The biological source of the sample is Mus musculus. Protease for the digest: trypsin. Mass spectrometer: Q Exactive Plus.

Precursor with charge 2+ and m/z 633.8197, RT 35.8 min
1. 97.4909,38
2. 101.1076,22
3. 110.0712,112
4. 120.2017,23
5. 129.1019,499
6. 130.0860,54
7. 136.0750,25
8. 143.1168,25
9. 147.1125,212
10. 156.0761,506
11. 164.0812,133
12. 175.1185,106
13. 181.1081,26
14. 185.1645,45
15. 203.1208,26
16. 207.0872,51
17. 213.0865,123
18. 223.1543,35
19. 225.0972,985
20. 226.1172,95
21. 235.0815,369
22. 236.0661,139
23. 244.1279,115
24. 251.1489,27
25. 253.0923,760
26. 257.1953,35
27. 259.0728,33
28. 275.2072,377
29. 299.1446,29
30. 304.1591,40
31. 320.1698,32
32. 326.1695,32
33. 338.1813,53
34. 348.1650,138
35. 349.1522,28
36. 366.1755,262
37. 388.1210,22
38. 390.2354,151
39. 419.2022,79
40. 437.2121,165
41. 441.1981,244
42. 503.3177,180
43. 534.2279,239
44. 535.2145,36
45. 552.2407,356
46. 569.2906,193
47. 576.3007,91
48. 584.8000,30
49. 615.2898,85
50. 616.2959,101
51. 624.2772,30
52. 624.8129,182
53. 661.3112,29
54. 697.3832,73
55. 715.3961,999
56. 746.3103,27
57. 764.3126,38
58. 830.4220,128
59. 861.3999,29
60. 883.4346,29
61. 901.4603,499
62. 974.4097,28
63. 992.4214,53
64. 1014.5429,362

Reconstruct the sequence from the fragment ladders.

Neutral mass 1265.625 Da (precursor m/z 633.8197, 2+).

y series (read from the C-terminus; start 19.018, water plus a proton):
y1 147.1125: +128.0947 = K
y2 275.2072: +128.0947 = K
y3 390.2354: +115.0282 = D
y4 503.3177: +113.0823 = L/I
y6 715.3961: +212.0784 = a gap that may be D + P (this step gives no order)
y7 830.4220: +115.0259 = D
y8 901.4603: +71.0383 = A
y9 1014.5429: +113.0826 = L/I
Intact peptide (MH+) less the final y ion: 252.09 = a gap that may be D + H (this step gives no order)

b-ion series, N-terminus onward, starting at 1.007 (a proton):
b2 253.0923: +252.0850 = a gap that may be D + H (this step gives no order)
b3 366.1755: +113.0832 = L/I
b4 437.2121: +71.0366 = A
b5 552.2407: +115.0286 = D
b7 764.3126: +212.0719 = a gap that may be D + P (this step gives no order)
b9 992.4214: +228.1088 = a gap that may be D + L/I, or E + V, or M + P (this step gives no order)
MH+ minus water minus the last b ion: 256.20 = possibly K + K

Partial sequence: {252.0850}LAD{212.0719}LDKK. Mass does not tell L from I, so L stands for either.

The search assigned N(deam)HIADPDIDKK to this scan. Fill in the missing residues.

252.0850 = N(deam)H (calculated 252.086)
212.0719 = PD (calculated 212.080)
Whole peptide: calculated 1265.625 Da, measured 1265.625.

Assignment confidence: near certain, 99%
Annotated peaks: {"147.11": "y1", "275.21": "y2", "390.24": "y3", "503.32": "y4", "715.40": "y6", "830.42": "y7", "901.46": "y8", "1014.54": "y9", "576.30": "y10++", "253.09": "b2", "366.18": "b3", "437.21": "b4", "552.24": "b5", "764.31": "b7", "992.42": "b9", "129.10": "y1-H2O", "130.09": "y1-NH3", "257.20": "y2-H2O", "697.38": "y6-H2O", "235.08": "b2-H2O", "236.07": "b2-NH3", "348.17": "b3-H2O", "349.15": "b3-NH3", "419.20": "b4-H2O", "534.23": "b5-H2O", "535.21": "b5-NH3", "746.31": "b7-H2O", "974.41": "b9-H2O", "225.10": "a2", "338.18": "a3", "624.81": "prec-H2O++", "213.09": "internal DP", "223.15": "internal HI-CO", "244.13": "internal DK", "251.15": "internal HI", "326.17": "internal PDI", "441.20": "internal DPDI", "569.29": "internal PDIDK", "101.11": "immonium K", "110.07": "immonium H"}